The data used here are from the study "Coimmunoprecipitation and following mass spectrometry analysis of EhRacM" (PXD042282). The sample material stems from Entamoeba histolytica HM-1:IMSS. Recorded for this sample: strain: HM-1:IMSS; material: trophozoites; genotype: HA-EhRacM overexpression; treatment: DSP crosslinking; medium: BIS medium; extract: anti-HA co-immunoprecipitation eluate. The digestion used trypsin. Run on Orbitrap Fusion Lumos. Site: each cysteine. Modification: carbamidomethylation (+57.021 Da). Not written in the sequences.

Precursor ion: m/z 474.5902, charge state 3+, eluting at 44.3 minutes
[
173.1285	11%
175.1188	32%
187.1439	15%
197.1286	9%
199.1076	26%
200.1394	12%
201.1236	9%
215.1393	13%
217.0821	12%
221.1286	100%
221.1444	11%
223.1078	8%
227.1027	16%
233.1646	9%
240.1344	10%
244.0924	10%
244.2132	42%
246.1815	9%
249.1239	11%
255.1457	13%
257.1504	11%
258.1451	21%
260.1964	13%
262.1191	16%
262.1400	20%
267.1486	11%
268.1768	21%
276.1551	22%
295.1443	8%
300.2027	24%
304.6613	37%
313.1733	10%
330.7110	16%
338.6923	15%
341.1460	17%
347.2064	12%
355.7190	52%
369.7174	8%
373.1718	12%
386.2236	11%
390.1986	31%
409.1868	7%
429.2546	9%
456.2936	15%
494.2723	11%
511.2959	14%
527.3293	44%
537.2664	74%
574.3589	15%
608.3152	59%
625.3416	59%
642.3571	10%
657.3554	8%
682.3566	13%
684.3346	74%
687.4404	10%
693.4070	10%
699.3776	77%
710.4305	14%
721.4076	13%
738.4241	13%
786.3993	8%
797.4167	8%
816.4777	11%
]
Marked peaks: 276.1551 (y2), 390.1986 (y3), 537.2664 (y4), 684.3346 (y5), 797.4167 (y6), 511.2959 (b4), 625.3416 (b5), 313.1733 (b5++), 738.4241 (b6), 369.7174 (b6++), 258.1451 (y2-H2O), 373.1718 (y3-NH3), 268.1768 (b2-NH3), 494.2723 (b4-NH3), 608.3152 (b5-NH3), 304.6613 (b5-NH3++), 710.4305 (a6), 341.1460 (internal PEN), 409.1868 (internal FFN)
Suggested sequence: KRPENIFFNEK (confidence 99%)
Modified residues: none
Error: +1.7 ppm
Intensity explained: 38%
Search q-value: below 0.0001
Stretches of unproven order: K1-E4, E10-K11